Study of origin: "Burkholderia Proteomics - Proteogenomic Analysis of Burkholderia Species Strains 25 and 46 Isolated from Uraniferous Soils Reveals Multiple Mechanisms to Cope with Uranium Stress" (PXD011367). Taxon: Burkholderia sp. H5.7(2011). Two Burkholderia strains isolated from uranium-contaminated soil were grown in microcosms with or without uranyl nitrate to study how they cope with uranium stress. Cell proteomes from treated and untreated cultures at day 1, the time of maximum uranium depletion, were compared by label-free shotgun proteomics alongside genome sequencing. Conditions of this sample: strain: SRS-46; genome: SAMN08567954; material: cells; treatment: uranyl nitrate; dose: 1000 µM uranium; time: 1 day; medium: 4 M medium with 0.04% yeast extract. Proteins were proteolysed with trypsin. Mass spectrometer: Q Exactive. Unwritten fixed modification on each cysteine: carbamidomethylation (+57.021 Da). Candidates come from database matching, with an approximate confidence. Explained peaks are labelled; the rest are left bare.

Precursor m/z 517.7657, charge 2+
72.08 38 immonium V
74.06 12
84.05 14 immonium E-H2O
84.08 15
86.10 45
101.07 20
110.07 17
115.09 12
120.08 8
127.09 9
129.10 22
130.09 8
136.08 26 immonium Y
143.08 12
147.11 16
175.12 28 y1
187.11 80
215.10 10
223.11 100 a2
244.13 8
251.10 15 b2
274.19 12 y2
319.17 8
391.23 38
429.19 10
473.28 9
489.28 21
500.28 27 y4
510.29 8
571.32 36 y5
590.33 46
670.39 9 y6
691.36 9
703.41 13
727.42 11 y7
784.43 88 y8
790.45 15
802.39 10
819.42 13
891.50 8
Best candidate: SYGGVAPEVR (firm, 99%)
Modified residues: none; Chemical formula: C45H71N13O15; Explained intensity: 45%; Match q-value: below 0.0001; Residues whose order the peaks leave open: S1-Y2, P7-E8
Further peaks fit a co-eluting peptide: AATSLTGISGR (2+), giving 143.08 = b2 | 244.13 = b3 | 319.17 = y3 | 489.28 = y5 | 590.33 = y6 | 703.41 = y7 | 790.45 = y8 | 891.50 = y9